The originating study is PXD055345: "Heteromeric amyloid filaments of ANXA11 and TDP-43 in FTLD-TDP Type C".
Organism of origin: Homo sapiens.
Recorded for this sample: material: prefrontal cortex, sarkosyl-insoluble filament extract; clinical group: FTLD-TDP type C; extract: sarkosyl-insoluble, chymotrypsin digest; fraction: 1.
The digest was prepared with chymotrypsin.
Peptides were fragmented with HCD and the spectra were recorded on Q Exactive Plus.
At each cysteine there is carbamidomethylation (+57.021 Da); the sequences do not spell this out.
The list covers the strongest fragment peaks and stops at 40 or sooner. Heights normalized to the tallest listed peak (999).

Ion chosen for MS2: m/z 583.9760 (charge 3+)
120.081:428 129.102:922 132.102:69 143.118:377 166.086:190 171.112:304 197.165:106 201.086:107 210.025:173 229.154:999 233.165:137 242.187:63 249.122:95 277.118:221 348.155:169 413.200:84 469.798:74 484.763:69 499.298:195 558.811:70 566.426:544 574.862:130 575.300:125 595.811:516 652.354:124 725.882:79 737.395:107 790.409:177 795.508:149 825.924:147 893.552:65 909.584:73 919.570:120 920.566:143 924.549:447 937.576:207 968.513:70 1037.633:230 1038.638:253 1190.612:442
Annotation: F immonium (120.081), a2 (143.118), y1 (166.086), b2 (171.112), internal-AEF (348.155), y11(2+) (595.811), y12(2+) (652.354), y13(2+) (725.882), y14(2+) (790.409), y15(2+) (825.924), y11 (1190.612)
Best match: VAEFIPADRKLSEAGF
Estimated confidence: 90%
Modifications: none | Elemental formula: C80H124N20O24 | Mass error: -2.0 ppm | Protein: WD repeat-containing protein 47 (WDR47, O94967) | Residues: 172-187 | Taxon: Homo sapiens | Precursor neutral mass: 1748.906 Da | Specificity: one end was not made by the enzyme | Order not shown by the fragments: P6-G15